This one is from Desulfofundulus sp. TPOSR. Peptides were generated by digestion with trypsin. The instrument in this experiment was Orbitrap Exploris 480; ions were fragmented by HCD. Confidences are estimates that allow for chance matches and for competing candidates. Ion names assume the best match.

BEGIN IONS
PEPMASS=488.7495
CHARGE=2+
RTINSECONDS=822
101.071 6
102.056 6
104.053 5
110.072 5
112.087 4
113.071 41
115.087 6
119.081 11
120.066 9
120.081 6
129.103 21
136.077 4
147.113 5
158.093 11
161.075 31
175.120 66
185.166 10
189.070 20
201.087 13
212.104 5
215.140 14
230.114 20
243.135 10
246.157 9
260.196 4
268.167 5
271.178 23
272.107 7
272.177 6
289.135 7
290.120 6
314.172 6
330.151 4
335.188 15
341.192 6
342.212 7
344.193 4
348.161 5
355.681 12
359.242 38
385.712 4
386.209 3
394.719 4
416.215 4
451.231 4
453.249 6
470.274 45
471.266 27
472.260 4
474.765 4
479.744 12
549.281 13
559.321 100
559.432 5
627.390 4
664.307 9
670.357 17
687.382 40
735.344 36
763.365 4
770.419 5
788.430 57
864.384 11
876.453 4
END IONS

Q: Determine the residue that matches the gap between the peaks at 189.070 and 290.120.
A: Gap 101.050: threonine (T), residue mass 101.048.

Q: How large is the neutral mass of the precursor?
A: M = (m/z − 1.00728) × 2 = 975.484 Da.

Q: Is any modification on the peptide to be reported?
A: None to report.

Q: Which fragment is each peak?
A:
y1 +R 175.120
y2 +A 246.157
y3 +L 359.242
y5 +AE 559.321
y6 +Q 687.382
y6++ 344.193
y7 +T 788.430
y7++ 394.719
b2 +GM 189.070
b3 +T 290.120
y1-NH3 158.093
y3-NH3 342.212
y4-H2O 470.274
y6-NH3 670.357
y6-H2O++ 335.188
y7-H2O 770.419
y7-H2O++ 385.712
y7-NH3++ 386.209
y8-H2O++ 451.231
b3-H2O 272.107
a2 161.075
parent-H2O++ 479.744
internal AE 201.087
internal TQ-H2O 212.104
internal EL-CO 215.140
internal TQ 230.114
internal EL 243.135
internal AEL 314.172
Q immonium 101.071
E immonium 102.056
M immonium 104.053
R-NH3 immonium 112.087

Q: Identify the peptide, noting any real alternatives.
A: GMTQAELAR
Confidence in the match: 99%

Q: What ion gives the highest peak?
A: m/z 559.321 represents y5, namely the last 5 residues (AELAR), charge 1+.